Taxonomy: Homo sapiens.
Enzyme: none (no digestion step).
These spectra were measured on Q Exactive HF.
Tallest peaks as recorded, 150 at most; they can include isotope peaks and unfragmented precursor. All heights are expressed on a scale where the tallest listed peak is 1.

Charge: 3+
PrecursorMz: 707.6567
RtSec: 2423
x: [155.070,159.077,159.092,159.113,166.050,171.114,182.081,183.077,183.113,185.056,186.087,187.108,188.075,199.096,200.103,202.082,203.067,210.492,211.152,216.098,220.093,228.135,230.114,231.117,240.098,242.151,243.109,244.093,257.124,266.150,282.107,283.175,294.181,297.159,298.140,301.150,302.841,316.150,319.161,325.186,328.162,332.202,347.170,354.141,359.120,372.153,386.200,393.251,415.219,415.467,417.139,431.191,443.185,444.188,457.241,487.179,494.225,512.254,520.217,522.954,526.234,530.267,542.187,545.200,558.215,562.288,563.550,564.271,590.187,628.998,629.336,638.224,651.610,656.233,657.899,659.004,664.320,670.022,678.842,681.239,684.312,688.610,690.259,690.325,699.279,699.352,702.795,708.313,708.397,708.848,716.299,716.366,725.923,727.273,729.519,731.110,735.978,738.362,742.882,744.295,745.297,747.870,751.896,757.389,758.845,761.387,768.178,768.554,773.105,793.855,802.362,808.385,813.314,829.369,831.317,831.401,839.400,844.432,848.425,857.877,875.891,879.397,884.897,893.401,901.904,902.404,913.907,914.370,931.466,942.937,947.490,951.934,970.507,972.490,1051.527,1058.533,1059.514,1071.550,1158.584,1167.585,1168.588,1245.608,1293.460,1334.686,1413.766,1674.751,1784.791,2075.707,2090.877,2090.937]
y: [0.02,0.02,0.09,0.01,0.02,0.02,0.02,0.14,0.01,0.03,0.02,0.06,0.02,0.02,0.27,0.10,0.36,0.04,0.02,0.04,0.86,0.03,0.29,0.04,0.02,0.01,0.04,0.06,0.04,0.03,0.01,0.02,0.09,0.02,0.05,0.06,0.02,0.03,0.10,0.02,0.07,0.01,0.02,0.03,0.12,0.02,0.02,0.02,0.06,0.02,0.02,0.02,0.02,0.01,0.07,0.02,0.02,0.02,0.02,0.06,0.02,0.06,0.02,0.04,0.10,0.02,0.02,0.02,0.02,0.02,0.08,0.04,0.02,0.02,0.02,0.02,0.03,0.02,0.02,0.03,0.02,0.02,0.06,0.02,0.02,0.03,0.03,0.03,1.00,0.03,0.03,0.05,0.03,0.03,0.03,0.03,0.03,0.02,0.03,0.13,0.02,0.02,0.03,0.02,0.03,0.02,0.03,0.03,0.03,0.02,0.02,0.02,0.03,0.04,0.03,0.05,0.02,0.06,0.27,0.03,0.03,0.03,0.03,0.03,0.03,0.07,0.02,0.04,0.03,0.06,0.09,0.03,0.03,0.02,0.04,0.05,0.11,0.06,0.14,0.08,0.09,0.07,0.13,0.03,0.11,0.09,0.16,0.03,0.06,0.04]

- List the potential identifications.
  AQQDDWSTGGQVSRASQVSN - 0.99

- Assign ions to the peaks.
  m/z 220.093: y2
m/z 203.067: y2-NH3
m/z 200.103: b2
m/z 848.425: y8
m/z 1784.791: b17-H2O
m/z 183.077: b2-NH3
m/z 744.295: b6
m/z 359.120: internal QDD
m/z 558.215: b5
m/z 202.082: y2-H2O
m/z 319.161: y3
m/z 159.092: W immonium
m/z 947.490: y9
m/z 1674.751: b16
m/z 328.162: b3
m/z 187.108: internal VS
m/z 942.937: b18-NH3^2
m/z 244.093: internal QD
m/z 301.150: y3-H2O
m/z 1058.533: y10-NH3
m/z 831.401: y8-NH3
m/z 545.200: internal QDDW
m/z 829.369: b16-NH3^2
m/z 243.109: internal GGQ
m/z 257.124: internal QQ
m/z 914.370: b8-H2O
m/z 216.098: internal SQ
m/z 813.314: b7-H2O
m/z 727.273: b6-NH3
m/z 893.401: b17-NH3^2
m/z 758.845: b14^2
m/z 716.299: a6
m/z 228.135: internal QV
m/z 901.904: b17^2
m/z 745.297: b6+i
m/z 443.185: b4
m/z 761.387: y7
m/z 417.139: internal DDW
m/z 386.200: internal ASQV
m/z 159.077: internal TG
m/z 487.179: internal QQDD
m/z 372.153: internal QQD
m/z 186.087: internal GQ
m/z 444.188: b4+i
m/z 159.113: internal VS-CO

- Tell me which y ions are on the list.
  y2, y3, y7, y8 and y9.

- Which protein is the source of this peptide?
  N-terminal kinase-like protein (SCYL1, Q96KG9), residues 661 to 680.

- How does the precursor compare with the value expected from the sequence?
  Calculation gives m/z 707.6579, hence an error of -1.7 ppm.